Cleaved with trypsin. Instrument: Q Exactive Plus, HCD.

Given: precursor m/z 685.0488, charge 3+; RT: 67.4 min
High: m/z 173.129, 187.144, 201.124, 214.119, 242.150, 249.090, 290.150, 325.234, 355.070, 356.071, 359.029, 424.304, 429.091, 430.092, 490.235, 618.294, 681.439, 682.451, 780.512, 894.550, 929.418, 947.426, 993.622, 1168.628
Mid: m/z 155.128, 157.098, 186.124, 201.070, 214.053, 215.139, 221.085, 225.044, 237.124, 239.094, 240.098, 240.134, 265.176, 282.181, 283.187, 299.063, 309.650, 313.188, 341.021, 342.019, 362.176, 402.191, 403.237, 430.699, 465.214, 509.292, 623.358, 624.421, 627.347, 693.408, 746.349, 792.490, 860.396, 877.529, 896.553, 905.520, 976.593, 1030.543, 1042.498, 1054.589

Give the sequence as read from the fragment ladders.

Charge 3+ and m/z 685.0488 put the neutral mass of the precursor at 2052.125 Da.

y series, read from the C-terminus, beginning at water plus a proton (19.018):
y1 155.128: +136.110 = K(+8.01)
y3 325.234: +170.106 = a mass that would fit A + V, or G + L/I
y4 424.304: +99.070 = V
y6 624.421: +200.117 = a mass that would fit L/I + S, or T + V
y7 681.439: +57.018 = G
y8 780.512: +99.073 = V
y9 894.550: +114.038 = N
y10 993.622: +99.072 = V
Mass difference, last y ion to MH+: 1059.51 = unidentified residues

b series, read from the N-terminus, starting from a proton (1.007):
b2 249.090: +248.083 = a mass that would fit M(+15.99) + T
b3 362.176: +113.086 = L/I
b4 490.235: +128.059 = Q
b5 618.294: +128.059 = Q
b6 746.349: +128.055 = Q
b? 860.396: +114.047 = tentatively N, or G + G
b? 947.426: +87.030 = S

Across the two ladders, b 947.426 to the complement of y 993.622: 113.09 = L/I

Together the steps give <248.083>LQQQ<114.047>SLVNVG<200.117>V<170.106>K(+8.01), with each open stretch written as its mass. Mass does not tell L from I, so L stands for either.

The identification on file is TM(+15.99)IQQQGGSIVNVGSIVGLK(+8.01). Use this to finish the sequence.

TM(+15.99) accounts for the 248.083 gap (calc. 248.083).
GG accounts for the 114.047 gap (calc. 114.043).
SI accounts for the 200.117 gap (calc. 200.116).
GL accounts for the 170.106 gap (calc. 170.106).
Calculated mass 2052.113 Da; observed 2052.125 Da.

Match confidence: 99%
Identified fragments: y1 155.128, internal-VG 157.098, internal-SI-CO 173.129, internal-VN-CO 186.124, internal-SI 201.124, internal-VN 214.119, internal-IQ 242.150, b2 249.090, internal-VNV 313.188, y3 325.234, b3 362.176, y4 424.304, b4 490.235, b5 618.294, y6 624.421, y7 681.439, b6 746.349, y8 780.512, b8 860.396, y9-NH3 877.529, y9 894.550, b9-H2O 929.418, b9 947.426, y10-NH3 976.593, y10 993.622, b10-H2O 1042.498